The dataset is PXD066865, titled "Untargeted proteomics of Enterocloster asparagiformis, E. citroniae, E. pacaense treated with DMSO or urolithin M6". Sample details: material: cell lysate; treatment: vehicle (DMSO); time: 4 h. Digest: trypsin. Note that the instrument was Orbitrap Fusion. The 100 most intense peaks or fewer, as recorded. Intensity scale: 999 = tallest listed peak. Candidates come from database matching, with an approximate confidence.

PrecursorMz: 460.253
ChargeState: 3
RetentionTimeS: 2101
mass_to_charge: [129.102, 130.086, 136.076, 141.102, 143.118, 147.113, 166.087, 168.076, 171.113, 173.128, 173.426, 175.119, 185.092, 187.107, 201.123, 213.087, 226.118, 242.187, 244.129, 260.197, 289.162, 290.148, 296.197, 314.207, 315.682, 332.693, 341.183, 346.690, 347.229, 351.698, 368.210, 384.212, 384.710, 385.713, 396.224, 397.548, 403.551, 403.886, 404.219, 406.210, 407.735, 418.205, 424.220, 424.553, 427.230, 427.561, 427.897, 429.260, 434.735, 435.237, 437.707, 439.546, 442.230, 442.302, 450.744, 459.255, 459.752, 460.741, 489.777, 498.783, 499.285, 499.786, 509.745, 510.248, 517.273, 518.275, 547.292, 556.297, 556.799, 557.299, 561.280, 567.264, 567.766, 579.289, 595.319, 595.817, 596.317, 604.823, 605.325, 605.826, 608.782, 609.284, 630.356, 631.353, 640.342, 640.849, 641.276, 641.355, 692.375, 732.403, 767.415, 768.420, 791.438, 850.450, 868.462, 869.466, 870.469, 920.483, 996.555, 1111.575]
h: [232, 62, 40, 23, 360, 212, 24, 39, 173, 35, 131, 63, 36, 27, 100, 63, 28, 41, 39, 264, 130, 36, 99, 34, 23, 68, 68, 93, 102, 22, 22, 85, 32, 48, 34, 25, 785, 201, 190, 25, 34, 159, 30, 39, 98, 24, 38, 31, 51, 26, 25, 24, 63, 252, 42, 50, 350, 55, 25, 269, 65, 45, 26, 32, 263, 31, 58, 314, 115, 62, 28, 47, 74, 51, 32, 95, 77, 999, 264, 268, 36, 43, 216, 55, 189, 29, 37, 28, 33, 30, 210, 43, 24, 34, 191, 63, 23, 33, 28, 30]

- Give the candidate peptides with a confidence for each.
  VAPDKTHLVENR
ID confidence: 0.99

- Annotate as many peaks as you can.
  604.823  y10++
403.551  y10+++
143.118  a2
556.297  y9++
498.783  y8++
605.826  y10++ 2nd isotope
605.325  y10++ isotope
517.273  y4
630.356  y5
767.415  y6
403.886  y10+++ isotope
868.462  y7
404.219  y10+++ 2nd isotope
640.342  y11++
171.113  b2
418.205  y3
289.162  y2
556.799  y9++ isotope
427.230  y11+++
595.817  y10-H2O++
384.212  y6++
596.317  y10-H2O++ isotope
341.183  int PDK
499.285  y8++ isotope
175.119  y1
869.466  y7 isotope
213.087  int PD
442.230  int PDKT
557.299  y9++ 2nd isotope
547.292  y9-H2O++
434.735  y7++
579.289  int PDKTH
499.786  y8++ 2nd isotope
768.420  y6 isotope
244.129  int DK
427.897  y11+++ 2nd isotope
185.092  int PD-CO
850.450  y7-H2O
692.375  int PDKTHL
384.710  y6++ isotope
518.275  y4 isotope
640.849  y11++ isotope
641.355  y11++ 2nd isotope
996.555  y8
435.237  y7++ isotope
489.777  y8-H2O++
427.561  y11+++ isotope
870.469  y7 2nd isotope
315.682  y5++